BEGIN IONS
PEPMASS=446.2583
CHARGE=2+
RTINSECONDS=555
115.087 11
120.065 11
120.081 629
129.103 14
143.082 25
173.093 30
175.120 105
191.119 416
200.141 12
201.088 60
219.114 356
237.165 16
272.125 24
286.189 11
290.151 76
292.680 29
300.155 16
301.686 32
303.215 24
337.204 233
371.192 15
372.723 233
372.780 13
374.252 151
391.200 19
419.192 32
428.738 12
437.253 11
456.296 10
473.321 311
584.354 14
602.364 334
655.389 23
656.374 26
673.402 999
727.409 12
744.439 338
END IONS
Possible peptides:
1) FAAEVAKR: confident, 99%
Mods: none
From protein: Glycolate oxidase, subunit GlcD (glcD, Q726S9)
Organism: Nitratidesulfovibrio vulgaris
Residues whose order the peaks leave open: none
Annotation:
673.402 → y_6
120.081 → F immonium
191.119 → a_2
219.114 → b_2
744.439 → y_7
602.364 → y_5
473.321 → y_4
337.204 → y_6²⁺
372.723 → y_7²⁺
374.252 → y_3
175.120 → y_1
290.151 → b_3
201.088 → internal AE
301.686 → y_5²⁺
419.192 → b_4
173.093 → internal AE-CO
292.680 → y_5-H2O²⁺
656.374 → y_6-NH3
143.082 → internal AA
272.125 → internal AAE
303.215 → y_2
655.389 → y_6-H2O
391.200 → a_4
300.155 → internal AEV
237.165 → y_4²⁺
371.192 → internal AAEV
584.354 → y_5-H2O
727.409 → y_7-NH3
200.141 → internal AK
115.087 → internal AA-CO
437.253 → p-H2O²⁺
286.189 → y_2-NH3
456.296 → y_4-NH3

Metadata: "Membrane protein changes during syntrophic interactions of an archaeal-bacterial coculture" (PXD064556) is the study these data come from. The study covers Nitratidesulfovibrio vulgaris str. Hildenborough and Methanococcus maripaludis S2. Sample details: material: whole cells; medium: CCMA medium, anaerobic, 37 °C; time: stationary phase. Digestion enzyme: trypsin. The measurements used Orbitrap Exploris 480 as the mass spectrometer and HCD for fragmentation.